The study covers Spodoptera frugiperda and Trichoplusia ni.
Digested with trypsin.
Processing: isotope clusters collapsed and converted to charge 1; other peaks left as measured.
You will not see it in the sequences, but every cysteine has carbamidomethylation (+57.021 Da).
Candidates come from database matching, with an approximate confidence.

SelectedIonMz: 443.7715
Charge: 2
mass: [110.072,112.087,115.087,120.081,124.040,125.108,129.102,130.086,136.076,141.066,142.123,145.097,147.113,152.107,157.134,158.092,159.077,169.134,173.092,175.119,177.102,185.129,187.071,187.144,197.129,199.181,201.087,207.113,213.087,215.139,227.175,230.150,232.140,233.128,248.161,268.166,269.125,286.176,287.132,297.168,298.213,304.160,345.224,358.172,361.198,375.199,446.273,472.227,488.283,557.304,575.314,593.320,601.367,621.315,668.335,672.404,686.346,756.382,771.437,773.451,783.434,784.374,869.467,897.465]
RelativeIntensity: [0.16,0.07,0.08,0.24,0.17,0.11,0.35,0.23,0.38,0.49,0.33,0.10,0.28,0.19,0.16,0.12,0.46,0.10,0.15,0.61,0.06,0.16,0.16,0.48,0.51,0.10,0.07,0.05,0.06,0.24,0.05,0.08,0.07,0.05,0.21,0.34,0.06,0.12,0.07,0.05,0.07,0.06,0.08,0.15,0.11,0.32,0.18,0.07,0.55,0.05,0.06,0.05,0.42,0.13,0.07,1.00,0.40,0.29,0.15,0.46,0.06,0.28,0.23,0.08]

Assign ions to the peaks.
y1 +R at 175.119, y2 +E at 304.160, y3 +A at 375.199, y4 +I at 488.283, y5 +L at 601.367, y6 +A at 672.404, y7 +T at 773.451, b2 +LT at 215.139, b3 +A at 286.176, y1-NH3 at 158.092, y2-NH3 at 287.132, y3-NH3 at 358.172, b2-H2O at 197.129, b3-H2O at 268.166, a2 at 187.144, internal TA-CO at 145.097, internal AL-CO at 157.134, internal TA at 173.092, internal AL at 185.129, internal LI-CO at 199.181, internal AE at 201.087, internal LI at 227.175, internal ALI at 298.213, imm(R-NH3) at 112.087

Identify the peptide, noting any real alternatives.
LTALIAER [confident]

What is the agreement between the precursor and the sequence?
Referenced to the computed m/z of 443.7715, the error is +0.1 ppm.

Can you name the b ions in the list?
b2 and b3.

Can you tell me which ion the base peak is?
Peak at m/z 672.404, assigned y6: the last 6 residues (ALIAER), charge 1+.